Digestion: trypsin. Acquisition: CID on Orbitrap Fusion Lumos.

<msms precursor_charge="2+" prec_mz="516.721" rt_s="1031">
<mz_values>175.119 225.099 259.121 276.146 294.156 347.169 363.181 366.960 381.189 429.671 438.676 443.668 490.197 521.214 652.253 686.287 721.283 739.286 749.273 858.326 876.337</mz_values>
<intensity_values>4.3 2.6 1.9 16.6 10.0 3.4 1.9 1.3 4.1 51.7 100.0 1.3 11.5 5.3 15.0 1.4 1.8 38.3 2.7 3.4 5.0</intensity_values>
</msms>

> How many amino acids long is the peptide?
Its length is 9 residues.

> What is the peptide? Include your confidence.
GVHSMC[Propionamide]GDR, probability 0.90

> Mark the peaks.
175.119 [y1]; 225.099 [HS internal]; 276.146 [b3-H2O]; 294.156 [b3]; 347.169 [y3]; 363.181 [b4-H2O]; 381.189 [b4]; 429.671 [b8++]; 438.676 [y7++]; 521.214 [y4]; 652.253 [y5]; 721.283 [y6-H2O]; 739.286 [y6]; 858.326 [b8]; 876.337 [y7]

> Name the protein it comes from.
Serine-repeat antigen protein 6 (SERA6, Q9TY96), residues 798 to 806.

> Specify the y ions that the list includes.
y1, y3, y4, y5, y6 and y7.

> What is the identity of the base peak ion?
You are looking at y7++ at m/z 438.676, which corresponds to the last 7 residues (HSMCGDR), charge 2+.